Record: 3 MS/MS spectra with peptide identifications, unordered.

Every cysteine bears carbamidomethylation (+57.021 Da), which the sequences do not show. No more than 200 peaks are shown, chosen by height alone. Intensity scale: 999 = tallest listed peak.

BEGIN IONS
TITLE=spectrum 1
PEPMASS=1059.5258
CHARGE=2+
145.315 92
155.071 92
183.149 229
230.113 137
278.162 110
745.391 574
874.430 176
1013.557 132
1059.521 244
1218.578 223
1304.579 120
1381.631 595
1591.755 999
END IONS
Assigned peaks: 745.391 -> y_6, 874.430 -> y_7 +E, 1218.578 -> y_10 +SQE, 1381.631 -> y_11 +Y, 1591.755 -> y_13 +PI, 230.113 -> b_3 +SAA, 1059.521 -> prec 2+
What it could be:
1) SAASPLPIYSQEEPQMELK (highly likely, 90%)
Mods: none

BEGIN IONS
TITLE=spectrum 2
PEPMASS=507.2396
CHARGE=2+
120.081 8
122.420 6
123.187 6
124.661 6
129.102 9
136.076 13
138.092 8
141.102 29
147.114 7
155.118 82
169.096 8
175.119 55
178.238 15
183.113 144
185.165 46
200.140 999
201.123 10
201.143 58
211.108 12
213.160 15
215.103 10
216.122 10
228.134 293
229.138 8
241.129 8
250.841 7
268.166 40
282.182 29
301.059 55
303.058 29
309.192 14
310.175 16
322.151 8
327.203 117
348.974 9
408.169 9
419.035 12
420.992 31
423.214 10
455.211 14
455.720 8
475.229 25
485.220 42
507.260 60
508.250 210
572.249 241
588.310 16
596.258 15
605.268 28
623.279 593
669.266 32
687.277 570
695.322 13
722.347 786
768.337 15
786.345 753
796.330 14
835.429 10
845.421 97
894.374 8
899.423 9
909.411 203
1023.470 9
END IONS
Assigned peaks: 175.119 -> y_1 +R, 322.151 -> y_2 +M[Oxidation], 485.220 -> y_3 +Y, 572.249 -> y_4 +S, 687.277 -> y_5 +D, 786.345 -> y_6 +V, 899.423 -> y_7 +L, 228.134 -> b_2 +NL, 327.203 -> b_3 +V, 508.250 -> y_4-CH4SO, 623.279 -> y_5-CH4SO, 669.266 -> y_5-H2O, 722.347 -> y_6-CH4SO, 768.337 -> y_6-H2O, 835.429 -> y_7-CH4SO, 211.108 -> b_2-NH3, 309.192 -> b_3-H2O, 310.175 -> b_3-NH3, 200.140 -> a_2, 185.165 -> int(LV-CO), 213.160 -> int(LV), 215.103 -> int(VD), 136.076 -> imm(Y), 201.143 -> a_2 M+1, 229.138 -> b_2 M+1
What it could be:
1) NLVDSYM[Oxidation]R (almost certain, 99%)
Mods: oxidation on M7

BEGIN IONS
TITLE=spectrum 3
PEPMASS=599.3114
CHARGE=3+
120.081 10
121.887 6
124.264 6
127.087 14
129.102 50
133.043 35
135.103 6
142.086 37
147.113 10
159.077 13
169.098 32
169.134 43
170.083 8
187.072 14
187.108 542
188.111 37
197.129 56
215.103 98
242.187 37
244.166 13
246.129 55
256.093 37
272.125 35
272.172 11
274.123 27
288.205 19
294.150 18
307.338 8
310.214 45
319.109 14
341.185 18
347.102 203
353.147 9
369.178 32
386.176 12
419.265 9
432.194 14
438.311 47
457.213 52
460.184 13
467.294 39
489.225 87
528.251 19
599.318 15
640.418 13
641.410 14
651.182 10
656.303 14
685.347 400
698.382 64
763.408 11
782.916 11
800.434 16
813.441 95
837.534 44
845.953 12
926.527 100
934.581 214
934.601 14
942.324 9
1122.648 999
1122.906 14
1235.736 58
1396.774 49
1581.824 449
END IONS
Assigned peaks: 489.225 -> y_4, 685.347 -> y_6 +PV, 813.441 -> y_7 +K, 926.527 -> y_8 +L, 1122.648 -> y_10 +PV, 1235.736 -> y_11 +I, 698.382 -> y_12 2+ +C, 1581.824 -> y_14 +GE, 215.103 -> b_2 +DV, 272.125 -> b_3 +G, 187.108 -> a_2, 159.077 -> int(GE-CO), 169.134 -> int(PV-CO), 187.072 -> int(GE), 197.129 -> int(PV), 242.187 -> int(LK), 246.129 -> int(CI-CO), 274.123 -> int(CI), 310.214 -> int(IPV), 347.102 -> int(GEC), 438.311 -> int(PVLK), 460.184 -> int(GECI), 133.043 -> imm(C(cam)), 188.111 -> a_2 M+1
What it could be:
1) DVGECIPVLKPVPGCR (almost certain, 99%)
Mods: only the fixed ones

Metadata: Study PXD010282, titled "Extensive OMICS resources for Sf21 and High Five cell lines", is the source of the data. Species in the dataset: Spodoptera frugiperda and Trichoplusia ni. Protease for the digest: trypsin. The peak lists were processed by MaxQuant, which moves fragments of known charge to their 1+ m/z.